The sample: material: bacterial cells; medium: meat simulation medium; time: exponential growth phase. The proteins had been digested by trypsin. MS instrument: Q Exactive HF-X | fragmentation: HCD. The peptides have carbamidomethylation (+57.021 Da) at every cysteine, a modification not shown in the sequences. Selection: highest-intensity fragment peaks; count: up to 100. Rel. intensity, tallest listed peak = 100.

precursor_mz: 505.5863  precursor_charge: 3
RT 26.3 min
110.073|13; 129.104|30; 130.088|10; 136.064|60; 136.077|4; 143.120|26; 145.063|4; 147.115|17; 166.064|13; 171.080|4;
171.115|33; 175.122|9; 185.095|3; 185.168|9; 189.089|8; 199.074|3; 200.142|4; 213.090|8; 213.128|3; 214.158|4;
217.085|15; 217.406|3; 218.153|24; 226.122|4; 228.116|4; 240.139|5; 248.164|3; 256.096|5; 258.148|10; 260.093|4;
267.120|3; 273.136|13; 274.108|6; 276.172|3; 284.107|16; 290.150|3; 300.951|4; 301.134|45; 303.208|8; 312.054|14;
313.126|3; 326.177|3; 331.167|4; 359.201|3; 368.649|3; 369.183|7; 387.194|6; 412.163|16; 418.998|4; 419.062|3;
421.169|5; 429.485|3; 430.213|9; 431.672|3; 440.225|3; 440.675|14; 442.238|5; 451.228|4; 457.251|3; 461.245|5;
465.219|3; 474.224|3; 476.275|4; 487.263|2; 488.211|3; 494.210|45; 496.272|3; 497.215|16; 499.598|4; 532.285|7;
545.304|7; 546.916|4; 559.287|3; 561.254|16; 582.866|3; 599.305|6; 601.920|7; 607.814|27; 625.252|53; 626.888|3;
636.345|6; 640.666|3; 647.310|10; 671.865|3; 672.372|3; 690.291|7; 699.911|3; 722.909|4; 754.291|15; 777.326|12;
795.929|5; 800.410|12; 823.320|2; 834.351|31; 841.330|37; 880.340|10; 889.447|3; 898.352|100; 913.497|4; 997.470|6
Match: YHPDINKDAGADAK (prob. 90%)
Mods: none; Chemical formula: C65H99N19O23; Calculated mass: 1513.7161 Da; Error: +13.8 ppm; Explained intensity: 21%; Taxon: Brochothrix thermosphacta; Precursor neutral mass: 1513.737 Da; Specificity: one end was not made by the enzyme; Residues whose order the peaks leave open: Y1-H2, D4-I5, N6-K7, G10-D12
Annotation: b2 (301.134); y1-H2O (129.104); y12++ (607.814); y2 (218.153); y1 (147.115); imm(H) (110.073); a2 (273.136); y7 (647.310); y1-NH3 (130.088); y6 (532.285); y4-NH3 (387.194); y12-NH3++ (599.305); y5 (461.245); imm(Y) (136.077); y2-H2O (200.142); y11++ (559.287); y9 (889.447)